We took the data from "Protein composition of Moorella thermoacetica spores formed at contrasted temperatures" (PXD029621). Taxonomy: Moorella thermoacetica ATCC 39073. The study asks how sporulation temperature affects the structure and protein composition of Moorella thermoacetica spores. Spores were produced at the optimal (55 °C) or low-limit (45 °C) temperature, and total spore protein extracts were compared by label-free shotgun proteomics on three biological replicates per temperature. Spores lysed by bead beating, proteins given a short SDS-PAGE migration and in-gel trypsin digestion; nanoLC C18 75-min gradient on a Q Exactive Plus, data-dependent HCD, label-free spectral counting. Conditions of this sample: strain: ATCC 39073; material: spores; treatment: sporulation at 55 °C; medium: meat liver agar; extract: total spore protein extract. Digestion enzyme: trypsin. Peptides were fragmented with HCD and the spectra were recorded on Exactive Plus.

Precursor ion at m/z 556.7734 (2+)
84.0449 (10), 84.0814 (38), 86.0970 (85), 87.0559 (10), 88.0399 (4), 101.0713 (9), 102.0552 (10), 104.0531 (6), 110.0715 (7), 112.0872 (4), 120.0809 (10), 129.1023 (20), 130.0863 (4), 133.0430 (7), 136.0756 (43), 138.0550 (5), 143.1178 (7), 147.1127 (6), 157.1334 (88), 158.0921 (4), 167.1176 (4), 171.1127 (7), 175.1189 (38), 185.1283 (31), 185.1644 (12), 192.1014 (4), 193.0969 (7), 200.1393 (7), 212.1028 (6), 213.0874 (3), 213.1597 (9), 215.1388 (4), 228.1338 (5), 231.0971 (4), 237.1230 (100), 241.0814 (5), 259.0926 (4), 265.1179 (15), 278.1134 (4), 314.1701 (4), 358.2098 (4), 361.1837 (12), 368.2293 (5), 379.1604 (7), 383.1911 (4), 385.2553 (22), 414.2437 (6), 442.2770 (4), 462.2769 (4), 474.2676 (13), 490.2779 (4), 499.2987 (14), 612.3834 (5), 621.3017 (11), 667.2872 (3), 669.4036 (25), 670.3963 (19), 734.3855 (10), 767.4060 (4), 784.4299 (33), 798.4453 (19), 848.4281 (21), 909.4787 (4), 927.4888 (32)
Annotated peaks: 175.1189 y(1) | 361.1837 y(3) | 474.2676 y(4) | 621.3017 y(5) | 734.3855 y(6) | 848.4281 y(7) | 265.1179 b(2) | 379.1604 b(3) | 158.0921 y(1)-NH3 | 784.4299 y(7)-CH4SO | 237.1230 a(2) | 84.0449 imm. E-H2O | 86.0970 imm. L/I | 87.0559 imm. N | 102.0552 imm. E | 104.0531 imm. M | 112.0872 imm. R-NH3 | 136.0756 imm. Y
Proposed peptide: TYNLM[+15.9949]IGER (0.99)
Modified residues: oxidation on M5
Molecular formula: C47H77N13O16S
Share of listed intensity explained: 46%
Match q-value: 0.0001
Observed mass: 1111.532 Da
Residues whose order the peaks leave open: T1-Y2, G7-E8
Likely co-fragmented peptide: AIEEGLNPIR/2 at m/z 556.31, with 185.1283 b(2) | 314.1701 b(3) | 385.2553 y(3) | 499.2987 y(4) | 612.3834 y(5) | 669.4036 y(6) | 798.4453 y(7) | 927.4888 y(8)